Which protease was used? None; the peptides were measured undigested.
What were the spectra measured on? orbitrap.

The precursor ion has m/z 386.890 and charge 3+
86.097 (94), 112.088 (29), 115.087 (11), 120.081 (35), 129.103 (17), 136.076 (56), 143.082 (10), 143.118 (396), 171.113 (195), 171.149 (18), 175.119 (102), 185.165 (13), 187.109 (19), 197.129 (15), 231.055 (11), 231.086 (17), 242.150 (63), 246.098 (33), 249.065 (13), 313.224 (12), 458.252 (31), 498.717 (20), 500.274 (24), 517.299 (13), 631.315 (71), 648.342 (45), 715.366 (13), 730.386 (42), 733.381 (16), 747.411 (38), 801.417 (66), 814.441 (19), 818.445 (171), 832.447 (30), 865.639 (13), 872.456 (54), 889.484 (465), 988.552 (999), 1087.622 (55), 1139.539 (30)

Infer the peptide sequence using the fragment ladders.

A neutral mass of 1157.648 Da follows from the precursor at m/z 386.890 with charge 3+.

With water plus a proton (19.018) as the starting point, the y ladder from the C-terminus reads:
y1 175.119: +156.101 = R
y3 517.299: +342.180 = possibly R + W (order not shown)
y4 648.342: +131.043 = M
y5 747.411: +99.069 = V
y6 818.445: +71.034 = A
y7 889.484: +71.039 = A
y8 988.552: +99.068 = V
y9 1087.622: +99.070 = V
Intact peptide (MH+) less the final y ion: 71.03 = A

The steps fix AVVAAVM<342.180>R, where a mass stands for residues that they leave open.

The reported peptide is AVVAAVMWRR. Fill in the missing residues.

- WR: calculated 342.180, observed 342.180
The peptide's calculated mass is 1157.649 Da.

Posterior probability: 99%
Annotated peaks: R-NH3 immonium (112.088), int. AA-CO (115.087), int. AA (143.082), a2 (143.118), b2 (171.113), y1 (175.119), int. VAA (242.150), y3-NH3 (500.274), y3 (517.299), y4-NH3 (631.315), y4 (648.342), y5-NH3 (730.386), y5 (747.411), y6-NH3 (801.417), y6 (818.445), y7-NH3 (872.456), y7 (889.484), y8 (988.552), y9 (1087.622)